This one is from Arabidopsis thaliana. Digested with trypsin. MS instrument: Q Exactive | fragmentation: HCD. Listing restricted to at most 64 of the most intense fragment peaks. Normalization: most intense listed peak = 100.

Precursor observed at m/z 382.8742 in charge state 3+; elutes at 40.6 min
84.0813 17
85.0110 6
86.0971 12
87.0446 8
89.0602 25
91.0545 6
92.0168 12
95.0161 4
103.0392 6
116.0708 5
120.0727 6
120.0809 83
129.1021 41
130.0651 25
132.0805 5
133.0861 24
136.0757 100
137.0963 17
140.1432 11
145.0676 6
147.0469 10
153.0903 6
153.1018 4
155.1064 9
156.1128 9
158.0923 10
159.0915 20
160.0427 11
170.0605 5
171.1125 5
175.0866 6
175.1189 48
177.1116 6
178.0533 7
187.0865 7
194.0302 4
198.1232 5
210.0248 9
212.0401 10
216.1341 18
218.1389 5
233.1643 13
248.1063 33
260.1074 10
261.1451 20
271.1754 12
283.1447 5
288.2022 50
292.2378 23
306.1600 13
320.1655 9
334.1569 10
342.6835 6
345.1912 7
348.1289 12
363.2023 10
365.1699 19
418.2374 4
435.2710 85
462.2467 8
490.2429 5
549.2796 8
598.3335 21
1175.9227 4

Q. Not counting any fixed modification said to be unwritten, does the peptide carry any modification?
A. No, there is none to report.

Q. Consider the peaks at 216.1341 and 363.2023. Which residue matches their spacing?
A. The interval measures 147.0682 and matches phenylalanine (F), residue mass 147.0684.

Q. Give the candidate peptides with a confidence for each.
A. SKFWYFLR
Match probability: 0.98

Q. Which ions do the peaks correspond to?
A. 175.1189 (y1) | 288.2022 (y2) | 435.2710 (y3) | 218.1389 (y3^2) | 598.3335 (y4) | 216.1341 (b2) | 363.2023 (b3) | 549.2796 (b4) | 158.0923 (y1-17) | 271.1754 (y2-17) | 198.1232 (b2-18) | 345.1912 (b3-18) | 306.1600 (FW-28 internal) | 334.1569 (FW internal) | 462.2467 (KFW internal) | 84.0813 (Imm-K-17) | 86.0971 (Imm-L/I) | 120.0809 (Imm-F) | 136.0757 (Imm-Y) | 159.0915 (Imm-W)

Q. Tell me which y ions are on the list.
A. y1, y2, y3 and y4.